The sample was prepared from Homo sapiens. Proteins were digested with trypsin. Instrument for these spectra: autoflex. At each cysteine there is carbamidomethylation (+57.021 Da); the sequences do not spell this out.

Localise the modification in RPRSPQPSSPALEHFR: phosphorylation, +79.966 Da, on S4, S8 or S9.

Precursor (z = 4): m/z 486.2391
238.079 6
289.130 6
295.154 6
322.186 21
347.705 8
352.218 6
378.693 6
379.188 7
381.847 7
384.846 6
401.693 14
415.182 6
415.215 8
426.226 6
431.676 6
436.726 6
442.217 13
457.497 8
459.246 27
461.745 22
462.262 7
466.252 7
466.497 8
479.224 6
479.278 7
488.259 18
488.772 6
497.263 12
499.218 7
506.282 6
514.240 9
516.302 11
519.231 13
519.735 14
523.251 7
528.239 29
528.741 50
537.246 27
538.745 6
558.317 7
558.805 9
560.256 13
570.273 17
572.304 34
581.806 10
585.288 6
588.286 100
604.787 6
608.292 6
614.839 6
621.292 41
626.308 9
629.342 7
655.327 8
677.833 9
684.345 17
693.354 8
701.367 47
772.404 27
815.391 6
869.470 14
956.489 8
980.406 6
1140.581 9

Checked against b4 2+ at 289.130, b6 2+ at 401.693 and y10 at 1140.581: S4 fits, no fit for S8. Compatible with b6 2+ at 401.693, y8 at 956.489 and y10 at 1140.581: S4. Not compatible: S9. The position is S4, as in RPRS[+79.9663]PQPSSPALEHFR.

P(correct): 0.98
Fragment matches:
b4 2+: 289.130
y2: 322.186
b6 2+: 401.693
y7-H2O 2+: 426.226
y3-NH3: 442.217
y3: 459.246
p-H3PO4 4+: 461.745
b4-H3PO4: 479.278
b9-H3PO4 2+: 488.259
b9-H2O 2+: 528.239
b9-NH3 2+: 528.741
b9 2+: 537.246
y4-H2O: 570.273
b11-H3PO4 2+: 572.304
y4: 588.286
b11 2+: 621.292
y11-NH3 2+: 626.308
b12 2+: 677.833
y5-NH3: 684.345
y5: 701.367
y6: 772.404
y7: 869.470
y8: 956.489
y10: 1140.581